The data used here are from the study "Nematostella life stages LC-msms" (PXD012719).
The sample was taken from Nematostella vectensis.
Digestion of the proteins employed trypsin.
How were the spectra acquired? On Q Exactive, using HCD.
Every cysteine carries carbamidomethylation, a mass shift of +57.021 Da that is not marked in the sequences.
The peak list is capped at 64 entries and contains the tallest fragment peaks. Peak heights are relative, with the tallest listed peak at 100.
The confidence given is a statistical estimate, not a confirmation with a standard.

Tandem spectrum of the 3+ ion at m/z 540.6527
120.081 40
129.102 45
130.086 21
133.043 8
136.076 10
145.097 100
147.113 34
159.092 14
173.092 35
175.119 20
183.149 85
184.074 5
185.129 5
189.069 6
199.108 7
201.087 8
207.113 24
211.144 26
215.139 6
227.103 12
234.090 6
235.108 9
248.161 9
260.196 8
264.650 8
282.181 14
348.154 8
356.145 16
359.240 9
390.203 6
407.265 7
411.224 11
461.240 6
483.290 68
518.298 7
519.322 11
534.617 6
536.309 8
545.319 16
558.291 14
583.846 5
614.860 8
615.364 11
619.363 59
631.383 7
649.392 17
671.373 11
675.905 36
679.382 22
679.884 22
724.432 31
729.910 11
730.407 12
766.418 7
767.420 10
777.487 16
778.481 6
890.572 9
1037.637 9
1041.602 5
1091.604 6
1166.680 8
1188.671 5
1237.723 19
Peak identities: 147.11 [y1 +K] | 260.20 [y2 +I] | 407.27 [y3 +F] | 536.31 [y4 +E] | 649.39 [y5 +L] | 777.49 [y6 +K] | 890.57 [y7 +L] | 1037.64 [y8 +F] | 519.32 [y8^2+] | 1166.68 [y9 +E] | 583.85 [y9^2+] | 1237.72 [y10 +A] | 619.36 [y10^2+] | 675.91 [y11^2+ +I] | 724.43 [y12^2+ +P] | 483.29 [y12^3+] | 173.09 [b2 +TA] | 129.10 [y1-H2O] | 130.09 [y1-NH3] | 518.30 [y4-H2O] | 631.38 [y5-H2O] | 145.10 [a2] | 183.15 [int PI-CO] | 185.13 [int IA] | 201.09 [int AE] | 211.14 [int PI] | 282.18 [int API] | 348.15 [int AEF] | 390.20 [int EFL] | 411.22 [int PIAE] | 461.24 [int IAEF] | 558.29 [int PIAEF] | 671.37 [int PIAEFL] | 120.08 [imm F]
Likeliest peptide: TAPIAEFLKLEFIK [99%]
PTMs: none
Chemical formula: C79H126N16O20
Monoisotopic mass: 1618.9334 Da
Share of listed intensity explained: 71%
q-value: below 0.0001
Protein match: Replication factor C subunit 2 (NEMVEDRAFT_v1g209082, A7SA25)
Residues: 322-335